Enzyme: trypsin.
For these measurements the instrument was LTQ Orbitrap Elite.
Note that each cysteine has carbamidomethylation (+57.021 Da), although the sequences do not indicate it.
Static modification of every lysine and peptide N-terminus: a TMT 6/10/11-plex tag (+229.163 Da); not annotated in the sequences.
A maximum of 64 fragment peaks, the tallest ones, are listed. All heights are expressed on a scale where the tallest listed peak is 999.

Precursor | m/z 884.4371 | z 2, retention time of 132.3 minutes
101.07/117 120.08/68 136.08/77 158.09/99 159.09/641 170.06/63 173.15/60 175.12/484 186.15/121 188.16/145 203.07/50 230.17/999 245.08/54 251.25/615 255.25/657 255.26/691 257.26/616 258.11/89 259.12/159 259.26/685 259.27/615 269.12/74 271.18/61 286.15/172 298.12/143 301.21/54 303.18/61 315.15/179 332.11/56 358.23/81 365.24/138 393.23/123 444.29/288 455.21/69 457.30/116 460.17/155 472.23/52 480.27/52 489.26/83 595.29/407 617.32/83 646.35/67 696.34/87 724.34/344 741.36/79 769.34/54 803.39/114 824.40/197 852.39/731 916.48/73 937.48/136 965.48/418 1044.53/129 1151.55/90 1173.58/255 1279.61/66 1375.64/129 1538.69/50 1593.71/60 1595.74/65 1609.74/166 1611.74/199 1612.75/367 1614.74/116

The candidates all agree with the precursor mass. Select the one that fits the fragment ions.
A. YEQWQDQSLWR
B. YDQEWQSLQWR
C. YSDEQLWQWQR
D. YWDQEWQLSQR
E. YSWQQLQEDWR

Option C, YSDEQLWQWQR. Count of matched b and y ions: 3 for A, 5 for B, 17 for C, 5 for D and 4 for E.

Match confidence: confident
Matched peaks: [(101.07, "immonium Q"), (136.08, "immonium Y"), (158.09, "y1-NH3"), (159.09, "immonium W"), (175.12, "y1"), (230.17, "tag ion"), (286.15, "y2-NH3"), (303.18, "y2"), (332.11, "int(SDE)"), (365.24, "a1"), (393.23, "b1"), (460.17, "int(SDEQ)"), (472.23, "y3-NH3"), (480.27, "b2"), (489.26, "y3"), (595.29, "b3"), (617.32, "y4"), (696.34, "a4"), (724.34, "b4"), (803.39, "y5"), (824.40, "a5"), (852.39, "b5"), (916.48, "y6"), (937.48, "a6"), (965.48, "b6"), (1044.53, "y7"), (1151.55, "b7"), (1173.58, "y8"), (1279.61, "b8"), (1375.64, "y10")]